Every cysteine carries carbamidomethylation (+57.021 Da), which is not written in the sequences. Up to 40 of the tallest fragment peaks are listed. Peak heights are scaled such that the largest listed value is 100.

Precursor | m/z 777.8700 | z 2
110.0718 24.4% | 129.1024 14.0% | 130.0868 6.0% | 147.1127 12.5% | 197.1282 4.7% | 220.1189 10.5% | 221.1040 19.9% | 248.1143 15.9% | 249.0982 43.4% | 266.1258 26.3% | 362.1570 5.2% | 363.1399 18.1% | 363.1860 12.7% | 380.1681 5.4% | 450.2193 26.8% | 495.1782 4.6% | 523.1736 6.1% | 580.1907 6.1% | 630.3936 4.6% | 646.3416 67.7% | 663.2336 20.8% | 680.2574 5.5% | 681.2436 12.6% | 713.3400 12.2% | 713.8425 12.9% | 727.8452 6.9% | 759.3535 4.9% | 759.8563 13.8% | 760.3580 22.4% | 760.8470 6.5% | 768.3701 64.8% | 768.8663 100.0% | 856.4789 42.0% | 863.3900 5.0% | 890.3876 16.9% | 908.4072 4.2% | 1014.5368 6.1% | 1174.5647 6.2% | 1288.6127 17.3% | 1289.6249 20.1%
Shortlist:
#1 QHNCGTPLPVSSEK picked at isotope +1 (0.90)
Modified residues: only the fixed ones; Elemental formula: C64H104N20O23S; Matched intensity: 84%; Backbone bonds with an ion: 9 of 13; Protein match: Exocyst complex component 1 (EXOC1, Q9NV70); Residues: 563-576; Stretches of unproven order: G5-T6, P7-L8, P9-V10, S12-E13
Explained peaks:
110.0718 24.4% immonium H | 129.1024 14.0% y1-H2O | 130.0868 6.0% y1-NH3 | 147.1127 12.5% y1 | 197.1282 4.7% int(PV) | 220.1189 10.5% ? | 221.1040 19.9% ? | 248.1143 15.9% b2-H2O | 249.0982 43.4% b2-NH3 | 266.1258 26.3% b2 | 362.1570 5.2% b3-H2O | 363.1399 18.1% b3-NH3 | 363.1860 12.7% y3 | 380.1681 5.4% b3 | 450.2193 26.8% y4 | 495.1782 4.6% ? | 523.1736 6.1% b4-NH3 | 580.1907 6.1% b5-NH3 | 630.3936 4.6% ? | 646.3416 67.7% y6 | 663.2336 20.8% ? | 680.2574 5.5% b6-H2O | 681.2436 12.6% b6-NH3 | 713.3400 12.2% y13++ | 713.8425 12.9% y13++ isotope | 727.8452 6.9% ? | 759.3535 4.9% ? | 759.8563 13.8% ? | 760.3580 22.4% ? | 760.8470 6.5% ? | 768.3701 64.8% p-H2O++ | 768.8663 100.0% p-NH3++ | 856.4789 42.0% y8 | 863.3900 5.0% ? | 890.3876 16.9% b8-H2O | 908.4072 4.2% b8 | 1014.5368 6.1% y10 | 1174.5647 6.2% y11 | 1288.6127 17.3% y12 | 1289.6249 20.1% y12 isotope

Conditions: The sample comes from Homo sapiens. Sample conditions: material: cells; extract: HLA class I bound peptides (immunoprecipitation); fraction: SCX fraction 2. Tandem mass spectra were obtained by HCD.